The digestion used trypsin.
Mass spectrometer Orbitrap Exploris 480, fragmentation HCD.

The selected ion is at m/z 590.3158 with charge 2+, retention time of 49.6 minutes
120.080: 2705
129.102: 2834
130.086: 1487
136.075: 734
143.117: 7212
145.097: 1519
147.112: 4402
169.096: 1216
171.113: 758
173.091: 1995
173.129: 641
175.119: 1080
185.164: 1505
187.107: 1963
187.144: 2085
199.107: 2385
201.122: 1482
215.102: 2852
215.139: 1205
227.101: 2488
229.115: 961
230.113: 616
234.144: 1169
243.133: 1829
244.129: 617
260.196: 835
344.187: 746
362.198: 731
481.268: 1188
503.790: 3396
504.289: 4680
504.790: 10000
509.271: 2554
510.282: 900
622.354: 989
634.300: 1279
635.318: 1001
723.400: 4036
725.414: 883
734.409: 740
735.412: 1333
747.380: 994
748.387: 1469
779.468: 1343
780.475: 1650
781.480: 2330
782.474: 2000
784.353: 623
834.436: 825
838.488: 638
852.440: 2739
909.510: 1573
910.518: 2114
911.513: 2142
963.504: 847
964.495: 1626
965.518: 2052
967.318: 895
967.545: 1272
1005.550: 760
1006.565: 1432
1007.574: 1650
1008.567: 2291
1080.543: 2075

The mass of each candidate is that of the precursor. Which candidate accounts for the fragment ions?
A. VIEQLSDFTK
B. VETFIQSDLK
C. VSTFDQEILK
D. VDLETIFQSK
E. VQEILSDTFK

Option D, VDLETIFQSK.

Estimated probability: 99%
Assignments: 120.08 -> immonium F, 129.10 -> y1-H2O, 130.09 -> y1-NH3, 147.11 -> y1, 187.11 -> a2, 215.10 -> b2, 234.14 -> y2, 344.19 -> y3-H2O, 362.20 -> y3, 509.27 -> y4, 622.35 -> y5, 723.40 -> y6, 834.44 -> y7-H2O, 852.44 -> y7, 965.52 -> y8, 1080.54 -> y9